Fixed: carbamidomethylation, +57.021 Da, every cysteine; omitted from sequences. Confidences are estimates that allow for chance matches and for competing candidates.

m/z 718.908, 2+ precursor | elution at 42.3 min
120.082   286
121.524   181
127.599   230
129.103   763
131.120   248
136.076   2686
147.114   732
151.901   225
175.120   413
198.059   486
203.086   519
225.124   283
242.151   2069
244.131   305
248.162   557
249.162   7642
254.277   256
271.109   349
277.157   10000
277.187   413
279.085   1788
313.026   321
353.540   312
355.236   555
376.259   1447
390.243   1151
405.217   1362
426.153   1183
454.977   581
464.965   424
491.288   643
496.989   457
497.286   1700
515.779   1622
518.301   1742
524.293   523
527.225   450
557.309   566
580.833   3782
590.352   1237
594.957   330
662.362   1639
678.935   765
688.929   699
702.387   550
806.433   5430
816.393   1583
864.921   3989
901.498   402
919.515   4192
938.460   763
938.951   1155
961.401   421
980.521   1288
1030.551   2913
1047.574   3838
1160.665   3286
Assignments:
| m/z | ion |
|---|---|
| 147.114 | y(1) |
| 248.162 | y(2) |
| 376.259 | y(3) |
| 491.288 | y(4) |
| 590.352 | y(5) |
| 806.433 | y(7) |
| 919.515 | y(8) |
| 1047.574 | y(9) |
| 524.293 | y(9)++ |
| 1160.665 | y(10) |
| 580.833 | y(10)++ |
| 662.362 | y(11)++ |
| 277.157 | b(2) |
| 390.243 | b(3) |
| 518.301 | b(4) |
| 129.103 | y(1)-H2O |
| 901.498 | y(8)-H2O |
| 1030.551 | y(9)-NH3 |
| 515.779 | y(9)-NH3++ |
| 249.162 | a(2) |
| 242.151 | IQ internal |
| 244.131 | DK internal |
| 355.236 | IQL internal |
| 405.217 | YIQ internal |
| 136.076 | imm. Y |
Best candidate: IYIQLSEVDKTK
Posterior probability: 99%
Not ruled out: none close
PTMs: none
Matched intensity: 72%
Stretches of unproven order: S6-E7

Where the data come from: Sample origin: Homo sapiens. The experiment used HCD for fragmentation.